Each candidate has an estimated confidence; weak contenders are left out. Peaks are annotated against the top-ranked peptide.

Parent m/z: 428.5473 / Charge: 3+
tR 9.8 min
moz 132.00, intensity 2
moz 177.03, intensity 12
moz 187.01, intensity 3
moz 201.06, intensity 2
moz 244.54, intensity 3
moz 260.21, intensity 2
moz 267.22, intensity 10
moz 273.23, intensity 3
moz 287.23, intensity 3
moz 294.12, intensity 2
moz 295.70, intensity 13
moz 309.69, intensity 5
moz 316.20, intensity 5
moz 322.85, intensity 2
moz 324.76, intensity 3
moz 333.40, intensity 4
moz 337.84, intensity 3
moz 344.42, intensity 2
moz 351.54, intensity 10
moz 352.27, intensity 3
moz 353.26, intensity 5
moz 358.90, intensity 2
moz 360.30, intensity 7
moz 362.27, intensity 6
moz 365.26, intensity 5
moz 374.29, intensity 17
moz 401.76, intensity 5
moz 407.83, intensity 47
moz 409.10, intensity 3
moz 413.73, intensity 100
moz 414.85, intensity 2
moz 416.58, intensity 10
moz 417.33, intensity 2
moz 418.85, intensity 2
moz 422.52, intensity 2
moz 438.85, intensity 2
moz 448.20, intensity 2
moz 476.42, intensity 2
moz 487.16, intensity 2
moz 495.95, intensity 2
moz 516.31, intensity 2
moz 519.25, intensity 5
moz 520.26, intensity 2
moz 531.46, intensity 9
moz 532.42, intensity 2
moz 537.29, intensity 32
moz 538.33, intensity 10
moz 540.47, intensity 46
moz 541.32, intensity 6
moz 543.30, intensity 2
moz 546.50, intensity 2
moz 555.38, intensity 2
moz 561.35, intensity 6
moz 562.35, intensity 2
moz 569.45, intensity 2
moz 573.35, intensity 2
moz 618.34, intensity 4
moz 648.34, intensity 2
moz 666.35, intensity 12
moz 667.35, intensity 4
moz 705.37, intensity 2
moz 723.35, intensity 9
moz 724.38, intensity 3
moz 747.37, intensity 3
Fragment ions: 294.12 [y2 +M[Oxidation]K]; 537.29 [y4 +EN]; 747.37 [b6]; 374.29 [b6++]; 438.85 [b7++ +E]; 495.95 [b8++ +N]; 569.45 [b9++ +M[Oxidation]]; 519.25 [y4-H2O]; 520.26 [y4-H2O 13C]; 538.33 [y4 13C]
Suggested sequence: RLMMSKENM[Oxidation]K
Estimated confidence: 99%
Molecular formula: C51H94N16O16S3
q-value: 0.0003
Stretches of unproven order: R1-K6

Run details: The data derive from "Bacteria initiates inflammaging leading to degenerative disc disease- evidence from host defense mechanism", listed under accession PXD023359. The sample originates from Homo sapiens. Sample conditions: clinical group: degenerated disc. Enzymatic digestion was performed using trypsin. The instrument was LTQ Orbitrap Velos, and the fragmentation method was CID. Low-resolution MS/MS; allow 0.5 m/z on fragment masses.